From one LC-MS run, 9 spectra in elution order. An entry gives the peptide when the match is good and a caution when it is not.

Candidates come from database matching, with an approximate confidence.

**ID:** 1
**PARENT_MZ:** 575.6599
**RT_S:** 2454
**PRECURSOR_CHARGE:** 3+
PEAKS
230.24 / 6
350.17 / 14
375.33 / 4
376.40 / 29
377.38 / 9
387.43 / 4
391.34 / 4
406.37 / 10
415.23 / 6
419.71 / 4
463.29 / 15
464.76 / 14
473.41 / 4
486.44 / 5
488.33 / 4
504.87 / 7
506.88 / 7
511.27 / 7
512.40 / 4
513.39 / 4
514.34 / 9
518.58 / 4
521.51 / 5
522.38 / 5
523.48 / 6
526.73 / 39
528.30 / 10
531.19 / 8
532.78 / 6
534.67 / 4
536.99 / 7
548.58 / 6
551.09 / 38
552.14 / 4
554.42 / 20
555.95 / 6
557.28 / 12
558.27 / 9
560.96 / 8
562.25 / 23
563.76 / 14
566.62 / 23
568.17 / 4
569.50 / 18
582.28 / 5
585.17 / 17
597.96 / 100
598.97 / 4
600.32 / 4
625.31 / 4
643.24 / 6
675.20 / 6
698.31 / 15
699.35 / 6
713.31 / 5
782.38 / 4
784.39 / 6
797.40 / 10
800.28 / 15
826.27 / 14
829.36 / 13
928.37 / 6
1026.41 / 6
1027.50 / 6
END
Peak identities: 350.17 -> y_3++; 463.29 -> y_5++; 506.88 -> y_6++; 554.42 -> y_7-H2O++; 562.25 -> y_2; 563.76 -> y_7++; 600.32 -> b_4; 698.31 -> y_10++; 713.31 -> b_5; 800.28 -> b_6; 1026.41 -> b_8
Assignment: [TMT6plex]-TAPTLSPEHWK[TMT6plex]
Confidence: medium, 75%
Lower-ranked matches: something unlisted (very low, 25%)

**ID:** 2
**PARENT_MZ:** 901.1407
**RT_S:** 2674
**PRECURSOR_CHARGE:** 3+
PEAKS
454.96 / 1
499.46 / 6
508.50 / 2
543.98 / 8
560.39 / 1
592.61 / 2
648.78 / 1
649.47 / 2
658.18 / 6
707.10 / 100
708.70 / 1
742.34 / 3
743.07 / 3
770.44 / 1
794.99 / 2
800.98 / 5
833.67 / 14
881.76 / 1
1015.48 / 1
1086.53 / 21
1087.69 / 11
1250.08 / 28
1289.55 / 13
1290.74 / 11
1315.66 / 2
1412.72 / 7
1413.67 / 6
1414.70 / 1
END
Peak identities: -
Assignment: unidentified

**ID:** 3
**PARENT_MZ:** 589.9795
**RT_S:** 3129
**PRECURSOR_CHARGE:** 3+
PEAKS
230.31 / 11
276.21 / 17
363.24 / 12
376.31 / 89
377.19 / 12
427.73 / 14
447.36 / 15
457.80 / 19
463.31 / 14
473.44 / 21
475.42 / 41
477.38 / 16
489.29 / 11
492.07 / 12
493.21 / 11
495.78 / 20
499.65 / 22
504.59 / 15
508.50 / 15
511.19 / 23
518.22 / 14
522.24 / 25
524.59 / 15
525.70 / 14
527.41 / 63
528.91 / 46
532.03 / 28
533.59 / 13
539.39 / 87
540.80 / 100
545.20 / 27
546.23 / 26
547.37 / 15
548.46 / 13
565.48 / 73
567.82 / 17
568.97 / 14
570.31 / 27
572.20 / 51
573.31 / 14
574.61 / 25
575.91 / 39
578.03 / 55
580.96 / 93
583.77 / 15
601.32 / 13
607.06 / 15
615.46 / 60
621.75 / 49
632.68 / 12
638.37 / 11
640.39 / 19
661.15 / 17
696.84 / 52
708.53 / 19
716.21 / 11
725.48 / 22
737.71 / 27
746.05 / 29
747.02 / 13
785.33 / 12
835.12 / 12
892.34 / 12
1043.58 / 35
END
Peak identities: 376.31 -> y_1; 377.19 -> y_1 iso1; 457.80 -> b_6++; 522.24 -> b_7++ or y_2-NH3; 539.39 -> y_2; 615.46 -> b_8++; 696.84 -> b_9++; 725.48 -> y_3; 785.33 -> b_5; 1043.58 -> b_7
Assignment: [TMT6plex]-NLQEAEEWYK[TMT6plex]
Confidence: high, 98%
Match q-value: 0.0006
Stretches of unproven order: N1-A5

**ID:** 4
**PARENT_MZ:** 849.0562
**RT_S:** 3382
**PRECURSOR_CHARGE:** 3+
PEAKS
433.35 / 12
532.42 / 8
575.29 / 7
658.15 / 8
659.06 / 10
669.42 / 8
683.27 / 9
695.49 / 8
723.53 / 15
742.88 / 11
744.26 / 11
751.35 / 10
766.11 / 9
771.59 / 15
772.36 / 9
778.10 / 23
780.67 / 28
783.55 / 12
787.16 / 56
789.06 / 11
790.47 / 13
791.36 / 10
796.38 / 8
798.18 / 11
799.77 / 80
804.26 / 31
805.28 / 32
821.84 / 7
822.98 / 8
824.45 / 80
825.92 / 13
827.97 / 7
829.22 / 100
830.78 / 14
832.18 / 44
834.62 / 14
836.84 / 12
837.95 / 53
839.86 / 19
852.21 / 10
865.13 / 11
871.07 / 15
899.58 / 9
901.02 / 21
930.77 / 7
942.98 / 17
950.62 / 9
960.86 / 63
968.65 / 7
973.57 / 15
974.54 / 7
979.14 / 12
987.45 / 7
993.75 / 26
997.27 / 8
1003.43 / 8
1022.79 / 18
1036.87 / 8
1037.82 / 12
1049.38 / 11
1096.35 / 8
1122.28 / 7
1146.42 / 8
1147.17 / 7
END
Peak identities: -
Assignment: none found

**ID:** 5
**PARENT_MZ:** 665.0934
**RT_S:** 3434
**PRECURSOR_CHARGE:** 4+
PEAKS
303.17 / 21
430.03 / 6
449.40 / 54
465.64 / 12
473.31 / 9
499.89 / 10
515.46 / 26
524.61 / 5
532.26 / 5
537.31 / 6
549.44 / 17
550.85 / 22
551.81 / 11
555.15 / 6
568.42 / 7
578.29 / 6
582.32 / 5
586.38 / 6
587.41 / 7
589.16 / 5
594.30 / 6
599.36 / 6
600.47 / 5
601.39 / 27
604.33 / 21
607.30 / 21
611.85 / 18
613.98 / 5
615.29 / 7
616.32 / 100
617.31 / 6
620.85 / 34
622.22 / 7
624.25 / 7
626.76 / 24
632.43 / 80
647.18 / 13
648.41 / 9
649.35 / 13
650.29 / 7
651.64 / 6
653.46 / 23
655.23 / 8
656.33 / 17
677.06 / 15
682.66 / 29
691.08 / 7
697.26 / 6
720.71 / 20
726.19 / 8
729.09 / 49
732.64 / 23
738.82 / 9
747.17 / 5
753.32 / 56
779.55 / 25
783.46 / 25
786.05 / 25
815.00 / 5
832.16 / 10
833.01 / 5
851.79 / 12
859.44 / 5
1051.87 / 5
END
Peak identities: -
Assignment: no confident match

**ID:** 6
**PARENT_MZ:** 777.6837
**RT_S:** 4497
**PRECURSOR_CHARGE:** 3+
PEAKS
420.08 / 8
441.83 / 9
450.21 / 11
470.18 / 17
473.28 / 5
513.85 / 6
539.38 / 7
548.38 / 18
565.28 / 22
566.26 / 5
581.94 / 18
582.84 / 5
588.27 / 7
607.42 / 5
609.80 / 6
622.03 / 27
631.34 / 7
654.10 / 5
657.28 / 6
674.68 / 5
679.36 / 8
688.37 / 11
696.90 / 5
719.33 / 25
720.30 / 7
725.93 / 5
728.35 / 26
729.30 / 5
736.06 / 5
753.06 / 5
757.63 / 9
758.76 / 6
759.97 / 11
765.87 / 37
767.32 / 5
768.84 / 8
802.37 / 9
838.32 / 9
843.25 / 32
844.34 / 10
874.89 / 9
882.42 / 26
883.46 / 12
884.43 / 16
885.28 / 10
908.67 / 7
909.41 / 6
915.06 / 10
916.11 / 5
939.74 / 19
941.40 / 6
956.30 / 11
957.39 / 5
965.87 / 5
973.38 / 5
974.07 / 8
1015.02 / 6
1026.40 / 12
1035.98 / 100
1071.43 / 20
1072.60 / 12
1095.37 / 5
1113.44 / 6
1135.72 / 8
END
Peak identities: 441.83 -> b_6++; 450.21 -> y_3; 548.38 -> b_9-H2O++; 565.28 -> y_4; 566.26 -> y_4 iso1; 588.27 -> b_4; 609.80 -> y_9++; 696.90 -> y_11++; 719.33 -> b_5; 720.30 -> b_5 iso1; 728.35 -> y_5; 729.30 -> y_5 iso1; 802.37 -> b_13++; 843.25 -> y_6; 844.34 -> y_6 iso1; 874.89 -> b_14-H2O++; 882.42 -> b_6; 883.46 -> b_6 iso1; 941.40 -> b_15++; 956.30 -> y_7; 957.39 -> y_7 iso1; 1015.02 -> b_16++; 1026.40 -> b_8; 1071.43 -> y_8; 1072.60 -> y_8 iso1; 1113.44 -> b_9
Assignment: [TMT6plex]-SAAEMYGSSFDLDYDFQR
Confidence: high, 99%
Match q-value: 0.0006
Stretches of unproven order: S1-E4, Q17-R18

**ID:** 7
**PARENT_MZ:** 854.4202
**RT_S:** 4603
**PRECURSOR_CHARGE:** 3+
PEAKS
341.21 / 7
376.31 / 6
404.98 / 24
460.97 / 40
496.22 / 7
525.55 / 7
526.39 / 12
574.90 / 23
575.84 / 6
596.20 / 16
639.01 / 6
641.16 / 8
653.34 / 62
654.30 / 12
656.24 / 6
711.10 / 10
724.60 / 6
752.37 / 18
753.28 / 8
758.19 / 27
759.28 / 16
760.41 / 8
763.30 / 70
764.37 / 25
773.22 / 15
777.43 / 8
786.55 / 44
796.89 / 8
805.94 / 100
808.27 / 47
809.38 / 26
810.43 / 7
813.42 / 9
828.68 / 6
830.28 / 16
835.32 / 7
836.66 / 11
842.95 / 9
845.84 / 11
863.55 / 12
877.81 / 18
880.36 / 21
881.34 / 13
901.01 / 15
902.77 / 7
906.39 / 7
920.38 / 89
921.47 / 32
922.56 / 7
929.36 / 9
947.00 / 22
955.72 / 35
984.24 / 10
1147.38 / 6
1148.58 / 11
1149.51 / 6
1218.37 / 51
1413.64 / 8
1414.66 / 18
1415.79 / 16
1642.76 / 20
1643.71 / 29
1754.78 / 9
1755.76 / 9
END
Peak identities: 376.31 -> y_1; 404.98 -> y_5++; 526.39 -> y_3-H2O or y_7++; 574.90 -> y_8++; 639.01 -> y_9++; 758.19 -> b_6; 759.28 -> b_6 iso1; 808.27 -> y_5; 809.38 -> y_5 iso1; 877.81 -> b_15++; 1148.58 -> y_8; 1149.51 -> y_8 iso1; 1413.64 -> b_12
Assignment: [TMT6plex]-LGMAGVPEDGEQPGWPS[Phospho]PAK[TMT6plex]
Confidence: fairly high, 85%
Lower-ranked matches: something unlisted (very low, 15%)
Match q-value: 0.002
Stretches of unproven order: L1-V6, P7-E11, P13-W15, P16-A19

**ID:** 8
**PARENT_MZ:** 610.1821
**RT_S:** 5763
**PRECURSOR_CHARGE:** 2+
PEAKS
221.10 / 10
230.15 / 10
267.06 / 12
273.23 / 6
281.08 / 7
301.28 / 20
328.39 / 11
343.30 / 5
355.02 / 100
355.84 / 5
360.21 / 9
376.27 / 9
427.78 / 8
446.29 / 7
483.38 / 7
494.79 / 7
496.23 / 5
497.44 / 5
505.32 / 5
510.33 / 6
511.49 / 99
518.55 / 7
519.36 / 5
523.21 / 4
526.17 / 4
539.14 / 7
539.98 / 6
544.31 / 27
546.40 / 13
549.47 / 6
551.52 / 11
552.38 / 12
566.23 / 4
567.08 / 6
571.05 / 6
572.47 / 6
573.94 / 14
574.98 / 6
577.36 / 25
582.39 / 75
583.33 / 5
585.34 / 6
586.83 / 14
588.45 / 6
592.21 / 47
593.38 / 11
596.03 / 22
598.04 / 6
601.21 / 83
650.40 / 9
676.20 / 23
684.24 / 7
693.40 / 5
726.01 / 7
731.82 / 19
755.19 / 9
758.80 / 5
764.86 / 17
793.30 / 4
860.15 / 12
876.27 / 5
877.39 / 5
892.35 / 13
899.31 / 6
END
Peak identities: -
Assignment: unassigned

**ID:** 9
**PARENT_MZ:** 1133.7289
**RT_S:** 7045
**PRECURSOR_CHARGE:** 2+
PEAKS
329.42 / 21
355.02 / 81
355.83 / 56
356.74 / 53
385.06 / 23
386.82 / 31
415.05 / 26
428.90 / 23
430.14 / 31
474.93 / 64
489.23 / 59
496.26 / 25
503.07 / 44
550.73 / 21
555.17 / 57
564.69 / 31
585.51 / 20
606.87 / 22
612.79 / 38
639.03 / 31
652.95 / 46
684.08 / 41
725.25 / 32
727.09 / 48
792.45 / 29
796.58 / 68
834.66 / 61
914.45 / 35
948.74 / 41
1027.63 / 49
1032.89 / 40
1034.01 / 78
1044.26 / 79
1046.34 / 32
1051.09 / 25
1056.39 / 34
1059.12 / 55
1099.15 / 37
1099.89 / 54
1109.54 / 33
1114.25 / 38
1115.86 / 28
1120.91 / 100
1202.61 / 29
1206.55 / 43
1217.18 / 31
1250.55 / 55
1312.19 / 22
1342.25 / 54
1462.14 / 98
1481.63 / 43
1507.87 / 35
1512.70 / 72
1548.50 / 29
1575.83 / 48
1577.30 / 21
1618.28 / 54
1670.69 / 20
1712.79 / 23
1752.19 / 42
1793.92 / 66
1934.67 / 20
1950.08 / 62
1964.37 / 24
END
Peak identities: -
Assignment: unidentified

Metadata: Organism(s): Homo sapiens. Sample conditions: strain: HEK293T; material: cells; extract: phosphopeptide enrichment (Fe-NTA); fraction: 6. Peptides were generated by digestion with trypsin. Instrument = Orbitrap Fusion Lumos; fragmentation = CID. Fragment masses are of low resolution, good to about 0.5 m/z.